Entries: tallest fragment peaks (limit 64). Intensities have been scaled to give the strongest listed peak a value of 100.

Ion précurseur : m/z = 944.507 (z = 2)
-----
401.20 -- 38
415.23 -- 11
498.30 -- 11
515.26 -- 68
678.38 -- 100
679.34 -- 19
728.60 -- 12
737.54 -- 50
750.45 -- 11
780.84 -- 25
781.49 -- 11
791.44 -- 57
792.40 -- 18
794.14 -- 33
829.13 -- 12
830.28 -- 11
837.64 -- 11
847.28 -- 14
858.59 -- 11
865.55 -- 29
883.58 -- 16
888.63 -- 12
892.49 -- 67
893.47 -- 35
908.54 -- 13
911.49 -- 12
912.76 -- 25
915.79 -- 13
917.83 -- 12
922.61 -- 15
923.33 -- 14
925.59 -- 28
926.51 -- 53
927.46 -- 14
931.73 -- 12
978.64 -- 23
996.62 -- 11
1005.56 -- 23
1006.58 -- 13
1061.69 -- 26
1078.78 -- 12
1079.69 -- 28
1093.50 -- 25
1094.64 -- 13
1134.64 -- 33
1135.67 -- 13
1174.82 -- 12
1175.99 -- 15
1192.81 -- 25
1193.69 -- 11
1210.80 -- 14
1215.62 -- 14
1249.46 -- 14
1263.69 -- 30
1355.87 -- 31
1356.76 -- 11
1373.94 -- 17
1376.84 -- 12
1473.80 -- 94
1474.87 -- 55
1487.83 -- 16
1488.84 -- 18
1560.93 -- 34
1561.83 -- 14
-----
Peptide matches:
#1 ITISPLQ(deam)ELTLYNPER (near certain)
Modifications: deamidation on Q7; Theoretical neutral mass: 1886.9989 Da; Cleavages seen: 12 of 15; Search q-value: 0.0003; Neutral mass: 1886.999 Da; Order not shown by the fragments: I1-T2, P14-R16
Ion assignments: y3 (401.20), b4 (415.23), y4-NH3 (498.30), y4 (515.26), y5 (678.38), y5 iso1 (679.34), y12 2+ or b7-NH3 (737.54), y13 2+ (780.84), y6 (791.44), y6 iso1 (792.40), y14 2+ (837.64), b8-H2O (865.55), b8 (883.58), y7 (892.49), y7 iso1 (893.47), b9-H2O (978.64), b9 (996.62), y8 (1005.56), y8 iso1 (1006.58), b10-H2O (1079.69), y9 (1134.64), y9 iso1 (1135.67), b11-H2O (1192.81), b11 (1210.80), y10 (1263.69), b12-H2O (1355.87), b12 (1373.94), y11 (1376.84), y12 (1473.80), y12 iso1 (1474.87), b13 (1487.83), b13 iso1 (1488.84), y13 (1560.93), y13 iso1 (1561.83)

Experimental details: This one is from Homo sapiens. The peptides come from proteins digested with trypsin. Low-resolution MS/MS; allow 0.5 m/z on fragment masses.